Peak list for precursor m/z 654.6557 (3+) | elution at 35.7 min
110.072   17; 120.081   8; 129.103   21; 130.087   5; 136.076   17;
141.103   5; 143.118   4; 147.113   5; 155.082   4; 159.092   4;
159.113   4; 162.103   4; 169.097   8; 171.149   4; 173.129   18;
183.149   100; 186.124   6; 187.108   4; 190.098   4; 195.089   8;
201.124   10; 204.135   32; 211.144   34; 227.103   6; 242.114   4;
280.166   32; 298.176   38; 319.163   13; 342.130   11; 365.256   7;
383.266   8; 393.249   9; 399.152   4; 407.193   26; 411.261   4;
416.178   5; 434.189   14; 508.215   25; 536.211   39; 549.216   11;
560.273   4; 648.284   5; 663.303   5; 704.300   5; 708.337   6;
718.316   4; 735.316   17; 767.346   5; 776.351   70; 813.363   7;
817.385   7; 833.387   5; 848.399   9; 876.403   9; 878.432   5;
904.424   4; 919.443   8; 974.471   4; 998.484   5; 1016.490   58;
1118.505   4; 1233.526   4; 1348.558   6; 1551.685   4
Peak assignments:
ion	m/z
y1	147.113
y2	204.135
y3	319.163
y4	434.189
y5	549.216
y6	648.284
y7	735.316
y8	848.399
y9	919.443
y10	1016.490
y13++	663.303
y15	1551.685
y15++	776.351
y17++	876.403
b2	211.144
b3	298.176
b4	411.261
y1-H2O	129.103
y1-NH3	130.087
y2-H2O	186.124
y2-NH3	187.108
y4-H2O	416.178
y10-H2O	998.484
y15-H2O++	767.346
b3-H2O	280.166
b4-H2O	393.249
a2	183.149
a4	383.266
internal-PA-CO	141.103
internal-PA	169.097
internal-IS-CO	173.129
internal-GH	195.089
internal-IS	201.124
internal-PE	227.103
internal-PED	342.130
internal-PEDG	399.152
internal-PEDGH	536.211
immonium H	110.072
Possible identities:
#1 PISIPEDGHPALSVDDDGK, high, 99%
Chemical formula: C84H132N22O32
Theoretical neutral mass: 1960.9378 Da
Mass error: +3.8 ppm
Intensity explained: 79%
From protein: Eukaryotic translation initiation factor 3 subunit B (PRT1, A0A2J8DTU9)
Taxon: Verticillium dahliae
Precursor neutral mass: 1960.945 Da

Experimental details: Digestion: trypsin. These are HCD spectra acquired on Q Exactive.